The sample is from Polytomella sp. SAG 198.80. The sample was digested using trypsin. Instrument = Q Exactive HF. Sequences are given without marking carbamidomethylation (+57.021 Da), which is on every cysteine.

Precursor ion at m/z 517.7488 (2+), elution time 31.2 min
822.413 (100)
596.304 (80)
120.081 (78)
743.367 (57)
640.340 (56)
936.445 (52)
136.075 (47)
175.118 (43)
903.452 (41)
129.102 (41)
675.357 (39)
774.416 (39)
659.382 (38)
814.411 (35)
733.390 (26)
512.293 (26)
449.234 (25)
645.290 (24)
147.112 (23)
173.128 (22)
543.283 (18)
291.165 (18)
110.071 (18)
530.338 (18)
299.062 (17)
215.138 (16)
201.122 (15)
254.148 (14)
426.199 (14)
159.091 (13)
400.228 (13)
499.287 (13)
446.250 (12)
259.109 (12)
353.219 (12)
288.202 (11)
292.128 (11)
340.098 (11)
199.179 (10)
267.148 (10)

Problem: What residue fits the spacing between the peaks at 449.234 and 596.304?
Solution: Here the gap is 147.070, a match for phenylalanine (F) with its residue mass of 147.068.

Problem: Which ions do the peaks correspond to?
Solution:
immonium F: 120.08
y1-H2O: 129.10
y1: 147.11
y3: 291.17
b3: 292.13
y5: 449.23
y6: 596.30
y7: 743.37

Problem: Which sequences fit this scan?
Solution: SGFFFGTGSK (99%)

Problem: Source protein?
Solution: Uncharacterized protein (PPAR00522_LOCUS21763, A0A7S0YQU7, Polytomella parva), residues 82 to 91.

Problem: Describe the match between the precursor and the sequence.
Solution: Expected m/z 517.7507; deviation -3.7 ppm.

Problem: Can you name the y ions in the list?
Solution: y1, y3, y5, y6 and y7.